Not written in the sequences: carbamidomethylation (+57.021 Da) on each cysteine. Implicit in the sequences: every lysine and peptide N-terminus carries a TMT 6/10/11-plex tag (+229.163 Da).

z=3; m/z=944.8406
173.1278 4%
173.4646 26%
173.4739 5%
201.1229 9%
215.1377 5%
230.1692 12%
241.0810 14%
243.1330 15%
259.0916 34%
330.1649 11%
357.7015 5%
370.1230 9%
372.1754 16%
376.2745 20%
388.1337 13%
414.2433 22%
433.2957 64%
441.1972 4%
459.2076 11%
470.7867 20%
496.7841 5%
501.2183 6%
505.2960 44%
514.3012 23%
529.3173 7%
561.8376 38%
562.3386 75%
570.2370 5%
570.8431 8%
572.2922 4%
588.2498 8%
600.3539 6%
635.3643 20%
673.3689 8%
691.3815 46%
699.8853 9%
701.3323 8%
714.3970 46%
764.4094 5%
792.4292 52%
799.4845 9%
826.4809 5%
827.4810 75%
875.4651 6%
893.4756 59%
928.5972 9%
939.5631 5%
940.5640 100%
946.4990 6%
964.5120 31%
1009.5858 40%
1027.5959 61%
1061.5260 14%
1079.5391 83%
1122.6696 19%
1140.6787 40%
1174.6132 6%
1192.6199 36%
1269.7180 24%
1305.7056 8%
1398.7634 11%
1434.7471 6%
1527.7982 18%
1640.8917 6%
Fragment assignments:
y1 +K 376.27
y2 +G 433.30
y3 +E 562.34
y4 +E 691.38
y5 +T 792.43
y6 +T 893.48
y7 +A 964.51
y8 +D 1079.54
y9 +I 1192.62
y10 +L 1305.71
y11 +E 1434.75
b3 +LGE 529.32
b4 +A 600.35
b5 +N 714.40
b6 +I 827.48
b7 +L 940.56
b8 +S 1027.60
b9 +L 1140.68
b10 +E 1269.72
b11 +E 1398.76
b12 +E 1527.80
b13 +L 1640.89
y4-H2O 673.37
y6-H2O 875.47
y7-H2O 946.50
y8-H2O 1061.53
y9-H2O 1174.61
b8-H2O 1009.59
b9-H2O 1122.67
a6 799.48
int. LS-CO 173.13
int. LS 201.12
int. LE-CO 215.14
int. EE-H2O 241.08
int. LE 243.13
int. EE 259.09
int. SLE 330.16
int. EEE-H2O 370.12
int. LEE 372.18
int. EEE 388.13
int. SLEE 459.21
int. LEEE 501.22
intact tag 230.17
What it could be:
  LGEANILSLEEELIDATTEEGK (99%)
Modified residues: only the fixed ones
Elemental formula: C117[13C]8H208N26[15N]2O45
Theoretical neutral mass: 2831.5057 Da
Backbone bonds with an ion: 19 of 21
Order taken from the database: L1-E3

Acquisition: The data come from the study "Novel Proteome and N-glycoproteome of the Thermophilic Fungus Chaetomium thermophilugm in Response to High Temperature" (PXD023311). Sampled organism(s): Thermochaetoides thermophila. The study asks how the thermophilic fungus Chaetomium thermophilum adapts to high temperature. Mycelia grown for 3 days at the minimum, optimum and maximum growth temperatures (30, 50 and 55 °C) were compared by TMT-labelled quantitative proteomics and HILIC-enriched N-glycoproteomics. Sample conditions: strain: CGMCC 3.17990; material: mycelium; medium: CCM medium; time: 3 days growth; temperature: 30, 50 and 55 °C mixed in one TMT set; fraction: 4. The digest was prepared with trypsin. Instrument and fragmentation method: Q Exactive Plus, HCD.